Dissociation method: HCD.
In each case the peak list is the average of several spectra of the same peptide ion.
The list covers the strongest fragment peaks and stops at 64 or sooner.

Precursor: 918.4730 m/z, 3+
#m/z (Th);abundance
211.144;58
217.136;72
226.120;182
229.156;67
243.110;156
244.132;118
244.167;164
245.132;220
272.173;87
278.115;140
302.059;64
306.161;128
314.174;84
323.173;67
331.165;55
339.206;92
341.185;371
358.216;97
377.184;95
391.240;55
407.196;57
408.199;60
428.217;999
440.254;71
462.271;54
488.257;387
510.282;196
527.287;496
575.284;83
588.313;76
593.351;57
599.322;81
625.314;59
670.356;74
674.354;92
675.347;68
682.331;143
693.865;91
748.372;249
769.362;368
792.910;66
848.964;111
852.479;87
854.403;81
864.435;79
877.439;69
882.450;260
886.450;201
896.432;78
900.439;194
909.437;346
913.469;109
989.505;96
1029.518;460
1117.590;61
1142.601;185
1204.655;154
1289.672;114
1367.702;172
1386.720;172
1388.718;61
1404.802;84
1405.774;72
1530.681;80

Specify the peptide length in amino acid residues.
23 residues.

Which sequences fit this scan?
YNVLLRDDKSYPFIFLSGDTHPR (confident)

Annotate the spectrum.
y2 272.173, y4 510.282, y5 625.314, y6 682.331, y7 769.362, y8 882.450, y9 1029.518, y10 1142.601, y11 1289.672, y12 1386.720, y12^2 693.865, b2 278.115, b3 377.184, b8 989.505, b11 1367.702, y8-18 864.435, b11-18^2 675.347, internal DKS 331.165, internal PFI 358.216, internal YPF 408.199

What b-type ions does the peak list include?
b2, b3, b8 and b11.

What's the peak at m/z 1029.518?
Ion y9 is the peak at m/z 1029.518: the last 9 residues (FLSGDTHPR), charge 1+.

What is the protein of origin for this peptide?
UvrABC system protein C (uvrC, P0A8G0), residues 92 to 114.